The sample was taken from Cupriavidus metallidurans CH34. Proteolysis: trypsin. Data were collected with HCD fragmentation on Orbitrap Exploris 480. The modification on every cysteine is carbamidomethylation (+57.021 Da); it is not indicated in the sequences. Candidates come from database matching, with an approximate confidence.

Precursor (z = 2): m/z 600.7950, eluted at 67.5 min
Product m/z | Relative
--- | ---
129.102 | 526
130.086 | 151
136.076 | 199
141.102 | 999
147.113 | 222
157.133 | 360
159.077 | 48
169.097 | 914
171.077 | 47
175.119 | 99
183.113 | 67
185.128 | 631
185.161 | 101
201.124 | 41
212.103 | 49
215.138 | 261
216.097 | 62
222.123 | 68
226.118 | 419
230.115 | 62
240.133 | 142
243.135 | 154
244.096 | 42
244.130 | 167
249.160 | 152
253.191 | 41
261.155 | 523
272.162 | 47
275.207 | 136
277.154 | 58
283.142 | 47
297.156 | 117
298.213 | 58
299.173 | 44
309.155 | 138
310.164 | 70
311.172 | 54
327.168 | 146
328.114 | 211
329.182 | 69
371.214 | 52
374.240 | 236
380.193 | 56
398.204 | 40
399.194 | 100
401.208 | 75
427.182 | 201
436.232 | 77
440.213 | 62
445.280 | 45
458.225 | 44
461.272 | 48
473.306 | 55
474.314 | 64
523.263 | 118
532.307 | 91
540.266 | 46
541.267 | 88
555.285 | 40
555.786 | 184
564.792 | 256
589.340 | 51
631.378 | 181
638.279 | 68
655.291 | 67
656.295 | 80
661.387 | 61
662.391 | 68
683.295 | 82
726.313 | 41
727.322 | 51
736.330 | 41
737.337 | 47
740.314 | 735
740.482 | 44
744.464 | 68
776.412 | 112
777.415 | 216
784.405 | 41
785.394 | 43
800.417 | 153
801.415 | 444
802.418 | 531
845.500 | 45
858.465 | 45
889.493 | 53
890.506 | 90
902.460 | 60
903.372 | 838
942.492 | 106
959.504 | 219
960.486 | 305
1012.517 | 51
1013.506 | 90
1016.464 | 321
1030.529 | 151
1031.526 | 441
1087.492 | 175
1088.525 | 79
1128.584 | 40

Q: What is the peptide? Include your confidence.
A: IAIYGCSGFGR (99%)

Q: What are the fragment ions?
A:
ion	m/z
immonium Y	136.08
a2	157.13
y1	175.12
b2	185.13
b3	298.21
y4	436.23
b4	461.27
y5	523.26
y6	683.30
y7	740.31
y8	903.37
y9	1016.46
y10	1087.49

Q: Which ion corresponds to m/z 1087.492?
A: Identity of m/z 1087.492: y10 - the last 10 residues (AIYGCSGFGR), charge 1+.

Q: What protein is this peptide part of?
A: Acetyl transferase protein (Rmet_1168, Q1LP72), residues 3 to 13.